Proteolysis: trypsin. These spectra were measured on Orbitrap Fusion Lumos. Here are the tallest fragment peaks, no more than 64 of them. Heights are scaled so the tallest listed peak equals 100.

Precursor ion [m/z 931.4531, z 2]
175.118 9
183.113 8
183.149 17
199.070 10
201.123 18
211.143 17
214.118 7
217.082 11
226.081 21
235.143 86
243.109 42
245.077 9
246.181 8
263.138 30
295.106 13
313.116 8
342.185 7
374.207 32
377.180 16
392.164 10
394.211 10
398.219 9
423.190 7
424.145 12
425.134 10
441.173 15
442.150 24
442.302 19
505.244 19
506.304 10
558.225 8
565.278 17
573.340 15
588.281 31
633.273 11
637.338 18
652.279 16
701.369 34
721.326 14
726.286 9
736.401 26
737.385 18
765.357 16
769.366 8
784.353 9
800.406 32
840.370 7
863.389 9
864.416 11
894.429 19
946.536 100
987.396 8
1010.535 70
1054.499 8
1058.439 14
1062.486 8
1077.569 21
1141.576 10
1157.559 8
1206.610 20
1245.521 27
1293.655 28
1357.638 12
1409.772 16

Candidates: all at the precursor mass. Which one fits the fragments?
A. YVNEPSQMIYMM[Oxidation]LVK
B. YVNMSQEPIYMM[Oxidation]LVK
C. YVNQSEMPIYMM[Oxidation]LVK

(C)
Matched b and y ions by option: 7 for A, 8 for B and 12 for C.

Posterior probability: 90%
Close rivals: YVNQSEMPIYM[Oxidation]MLVK [5%]
Interpreted peaks (first sequence): y2 246.181, y4 506.304, y5 637.338, y6 800.406, y8 1010.535, y9 1141.576, y11 1357.638, b2 263.138, b3 377.180, b4 505.244, b6 721.326, b9 1062.486, y4-CH4SO 442.302, y5-CH4SO 573.340, y6-CH4SO 736.401, y8-CH4SO 946.536, y11-CH4SO 1293.655, a2 235.143, internal MPI 342.185, internal PIY 374.207, internal MM[Oxidation]L 392.164, internal PIYMM[Oxidation] 652.279